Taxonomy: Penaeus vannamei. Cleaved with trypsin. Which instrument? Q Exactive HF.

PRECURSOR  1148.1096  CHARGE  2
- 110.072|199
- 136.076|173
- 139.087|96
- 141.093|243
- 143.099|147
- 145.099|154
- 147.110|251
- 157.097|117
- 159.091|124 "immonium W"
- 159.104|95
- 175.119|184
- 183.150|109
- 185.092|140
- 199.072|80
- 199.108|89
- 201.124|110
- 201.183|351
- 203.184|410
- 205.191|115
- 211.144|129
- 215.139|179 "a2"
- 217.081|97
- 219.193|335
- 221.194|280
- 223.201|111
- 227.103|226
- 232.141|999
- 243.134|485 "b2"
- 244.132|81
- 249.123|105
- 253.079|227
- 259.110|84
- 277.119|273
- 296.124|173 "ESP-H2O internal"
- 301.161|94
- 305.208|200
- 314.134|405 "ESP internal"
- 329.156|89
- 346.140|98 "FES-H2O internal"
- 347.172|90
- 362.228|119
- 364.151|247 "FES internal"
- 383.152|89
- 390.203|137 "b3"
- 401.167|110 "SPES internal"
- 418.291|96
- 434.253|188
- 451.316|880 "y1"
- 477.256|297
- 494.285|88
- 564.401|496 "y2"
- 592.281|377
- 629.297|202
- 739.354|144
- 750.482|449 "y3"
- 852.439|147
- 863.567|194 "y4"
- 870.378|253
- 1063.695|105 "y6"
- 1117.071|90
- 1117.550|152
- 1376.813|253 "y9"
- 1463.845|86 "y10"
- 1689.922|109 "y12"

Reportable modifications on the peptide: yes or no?
Yes: an iTRAQ 8-plex tag on K17.

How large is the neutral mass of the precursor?
Neutral mass = 2 × (m/z − 1.00728) = 2294.205 Da.

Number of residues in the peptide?
It contains 17 residues.

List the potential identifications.
LEFESPESPSESLLWLK[iTRAQ8plex] (99%)

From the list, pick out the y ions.
y1, y2, y3, y4, y6, y9, y10 and y12.

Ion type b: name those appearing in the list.
b2 and b3.

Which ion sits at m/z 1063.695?
The peak at m/z 1063.695 comes from y6, that is, the last 6 residues (SLLWLK), charge 1+.